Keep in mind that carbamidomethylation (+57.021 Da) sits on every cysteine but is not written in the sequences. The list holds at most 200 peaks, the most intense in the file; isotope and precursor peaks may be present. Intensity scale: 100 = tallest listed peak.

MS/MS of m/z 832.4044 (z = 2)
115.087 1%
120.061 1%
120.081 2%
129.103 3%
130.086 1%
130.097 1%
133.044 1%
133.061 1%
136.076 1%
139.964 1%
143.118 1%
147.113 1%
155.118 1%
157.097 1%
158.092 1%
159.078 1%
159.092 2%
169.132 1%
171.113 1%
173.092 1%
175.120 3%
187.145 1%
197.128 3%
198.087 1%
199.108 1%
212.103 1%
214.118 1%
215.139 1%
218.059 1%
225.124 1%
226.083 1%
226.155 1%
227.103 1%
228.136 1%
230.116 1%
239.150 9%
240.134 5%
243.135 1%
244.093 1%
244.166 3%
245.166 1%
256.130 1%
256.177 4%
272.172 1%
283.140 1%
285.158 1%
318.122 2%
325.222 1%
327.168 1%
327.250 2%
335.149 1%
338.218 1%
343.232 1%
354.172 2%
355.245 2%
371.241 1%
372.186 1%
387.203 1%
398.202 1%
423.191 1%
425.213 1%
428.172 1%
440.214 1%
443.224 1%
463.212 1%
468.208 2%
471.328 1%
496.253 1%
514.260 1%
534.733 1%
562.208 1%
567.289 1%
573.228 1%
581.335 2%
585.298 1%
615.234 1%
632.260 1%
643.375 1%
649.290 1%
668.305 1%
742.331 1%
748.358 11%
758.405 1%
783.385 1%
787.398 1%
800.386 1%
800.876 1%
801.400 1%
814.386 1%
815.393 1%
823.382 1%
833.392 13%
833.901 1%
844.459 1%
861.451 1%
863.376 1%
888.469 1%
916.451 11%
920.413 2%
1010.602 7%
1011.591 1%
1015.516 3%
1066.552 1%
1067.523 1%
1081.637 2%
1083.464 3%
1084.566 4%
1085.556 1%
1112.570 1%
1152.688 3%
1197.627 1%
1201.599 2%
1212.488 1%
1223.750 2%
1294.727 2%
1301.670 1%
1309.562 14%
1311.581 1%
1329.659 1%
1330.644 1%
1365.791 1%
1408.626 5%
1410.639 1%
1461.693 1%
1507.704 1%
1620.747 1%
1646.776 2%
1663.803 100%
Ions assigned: y1 175.120, y2 335.149, y3 463.212, y4 649.290, y5 748.358, y6 863.376, y7 920.413, y8 1083.464, y10 1309.562, y11 1408.626, b2 256.177, b3 355.245, b5 581.335, b8 916.451, b9 1015.516, b10 1201.599, b11 1329.659, y1-NH3 158.092, y2-NH3 318.122, y4-NH3 632.260, y6-H2O++ 423.191, b2-NH3 239.150, b3-NH3 338.218, a3 327.250, a11 1301.670, precursor 1663.803, imm C(cam) 133.044, imm Y 136.076, imm W 159.092
Candidate: VRVPEYGDVWQCR (confident)
Chemical formula: C73H110N22O21S
Calculated monoisotopic mass: 1662.7937 Da
Precursor error: +0.4 ppm
Neutral mass: 1662.794 Da

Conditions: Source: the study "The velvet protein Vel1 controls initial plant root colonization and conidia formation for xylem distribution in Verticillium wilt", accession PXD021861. Species sampled: Verticillium dahliae JR2. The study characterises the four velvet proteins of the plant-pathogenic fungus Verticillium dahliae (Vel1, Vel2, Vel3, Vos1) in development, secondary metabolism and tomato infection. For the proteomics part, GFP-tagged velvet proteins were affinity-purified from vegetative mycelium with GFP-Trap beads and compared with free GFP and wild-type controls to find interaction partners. The proteins underwent trypsin digestion. Mass spectrometer: Q Exactive HF. These are deconvoluted peaks, so an ion of higher charge, the precursor included, can appear at its 1+ m/z.